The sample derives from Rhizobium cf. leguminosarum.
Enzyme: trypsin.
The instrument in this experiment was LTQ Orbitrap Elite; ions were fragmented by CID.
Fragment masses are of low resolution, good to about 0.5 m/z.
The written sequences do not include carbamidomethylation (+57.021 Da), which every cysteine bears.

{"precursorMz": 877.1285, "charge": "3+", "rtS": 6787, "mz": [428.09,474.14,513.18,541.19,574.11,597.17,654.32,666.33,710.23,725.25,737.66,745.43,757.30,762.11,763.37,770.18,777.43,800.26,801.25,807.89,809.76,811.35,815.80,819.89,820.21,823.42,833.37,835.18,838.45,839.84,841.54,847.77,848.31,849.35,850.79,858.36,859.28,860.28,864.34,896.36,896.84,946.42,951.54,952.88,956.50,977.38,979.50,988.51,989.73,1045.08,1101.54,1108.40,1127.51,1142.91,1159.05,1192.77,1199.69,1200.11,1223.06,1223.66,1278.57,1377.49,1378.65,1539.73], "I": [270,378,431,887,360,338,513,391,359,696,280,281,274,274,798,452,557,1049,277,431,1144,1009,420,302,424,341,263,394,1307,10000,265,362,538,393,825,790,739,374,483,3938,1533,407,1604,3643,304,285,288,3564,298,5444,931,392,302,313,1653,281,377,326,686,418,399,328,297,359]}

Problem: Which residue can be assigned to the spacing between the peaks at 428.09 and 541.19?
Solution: The gap amounts to 113.10; the matching residue is leucine or isoleucine (L/I) at residue mass 113.08.

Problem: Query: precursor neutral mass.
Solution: 2628.364 Da, the result of (m/z minus 1.00728) times 3.

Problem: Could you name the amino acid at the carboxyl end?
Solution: It is arginine (R).

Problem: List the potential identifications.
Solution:
#1 ALQDIIAILGM[+15.9949]DELSEEDKIAVAR [confident, 99%]

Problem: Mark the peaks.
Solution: 428.09 -> b4+; 541.19 -> b5+; 654.32 -> b6+; 800.26 -> b15++; 809.76 -> y22-H2O+++; 811.35 -> y14++; 838.45 -> b8+; 839.84 -> y15++; 896.36 -> y16++; 951.54 -> b9+; 952.88 -> y17++; 988.51 -> y18++; 1045.08 -> y19++; 1101.54 -> y20++; 1159.05 -> y21++; 1192.77 -> b22++; 1223.06 -> y22++

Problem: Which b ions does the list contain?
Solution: b4, b5, b6, b8, b9, b15 and b22.